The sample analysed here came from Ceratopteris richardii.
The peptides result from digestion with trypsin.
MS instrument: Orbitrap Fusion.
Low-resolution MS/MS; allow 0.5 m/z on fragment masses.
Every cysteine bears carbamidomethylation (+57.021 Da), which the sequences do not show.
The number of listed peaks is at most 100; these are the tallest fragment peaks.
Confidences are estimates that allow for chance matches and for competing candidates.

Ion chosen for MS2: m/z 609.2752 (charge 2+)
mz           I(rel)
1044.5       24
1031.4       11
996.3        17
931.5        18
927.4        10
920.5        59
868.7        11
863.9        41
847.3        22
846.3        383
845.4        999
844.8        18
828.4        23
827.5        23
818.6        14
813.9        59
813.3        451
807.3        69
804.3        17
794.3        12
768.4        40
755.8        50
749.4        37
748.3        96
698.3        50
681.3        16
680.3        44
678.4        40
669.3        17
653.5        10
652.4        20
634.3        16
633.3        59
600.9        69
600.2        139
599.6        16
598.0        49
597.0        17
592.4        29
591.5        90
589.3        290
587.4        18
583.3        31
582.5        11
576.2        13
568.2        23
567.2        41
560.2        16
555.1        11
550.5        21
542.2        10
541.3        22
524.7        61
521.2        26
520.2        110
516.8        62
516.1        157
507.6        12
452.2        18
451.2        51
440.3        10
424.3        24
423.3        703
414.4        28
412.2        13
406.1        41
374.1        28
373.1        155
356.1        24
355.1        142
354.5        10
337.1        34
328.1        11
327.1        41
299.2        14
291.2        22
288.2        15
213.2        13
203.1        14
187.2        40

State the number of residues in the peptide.
Length: 11 residues.

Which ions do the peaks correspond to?
291.2 y3 +SGK | 406.1 y4 +D | 520.2 y5 +N | 633.3 y6 +L | 748.3 y7 +D | 845.4 y8 +P | 423.3 y8^2+ | 516.1 y9^2+ +W | 373.1 b3 +EGW | 698.3 b6 +PDL | 828.4 y8-NH3 | 355.1 b3-H2O | 567.2 b5-H2O | 680.3 b6-H2O | 600.2 precursor-H2O^2+ | 356.1 b3-H2O iso1 | 374.1 b3 iso1 | 521.2 y5 iso1 | 634.3 y6 iso1 | 681.3 b6-H2O iso1 | 749.4 y7 iso1 | 846.3 y8 iso1

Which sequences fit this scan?
EGWPDLNDSGK
Certainty: 99%